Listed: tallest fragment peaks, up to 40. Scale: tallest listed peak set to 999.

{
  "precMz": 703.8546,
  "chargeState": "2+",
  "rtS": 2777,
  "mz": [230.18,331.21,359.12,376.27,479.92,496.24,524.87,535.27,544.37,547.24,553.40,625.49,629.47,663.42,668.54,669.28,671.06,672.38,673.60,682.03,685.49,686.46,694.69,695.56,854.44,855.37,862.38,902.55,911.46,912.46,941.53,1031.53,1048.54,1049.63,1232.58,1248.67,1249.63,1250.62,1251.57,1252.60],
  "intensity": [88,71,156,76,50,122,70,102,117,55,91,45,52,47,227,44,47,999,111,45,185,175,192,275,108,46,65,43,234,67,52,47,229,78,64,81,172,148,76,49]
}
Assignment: (+229.16)-EHGPQYQYR
P(correct): 99%
Alternative assignments: none
Elemental formula: C60[13C]4H92N17[15N]O18
Calculated monoisotopic mass: 1405.6942 Da
Precursor mass error: +0.4 ppm
Cleavages seen: 6 of 8
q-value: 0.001
Protein's organism: Homo sapiens
Order taken from the database: P4-Q5, Q7-Y8
Peak labels:
y7	911.46
y8	1048.54
p-H2O(2+)	694.69
b1	359.12
b2	496.24
y6	854.44
b3-H2O	535.27
b3	553.40
y8 M+1	1049.63
a1	331.21
y8(2+)	524.87
y7 M+1	912.46
b8	1232.58
y4	629.47
b6	941.53
y8-NH3	1031.53
y6 M+1	855.37

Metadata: Taxon: Homo sapiens. Protease used: trypsin. Instrument: Orbitrap Fusion; fragmentation: CID. The fragment scans are low resolution (about ±0.5 m/z).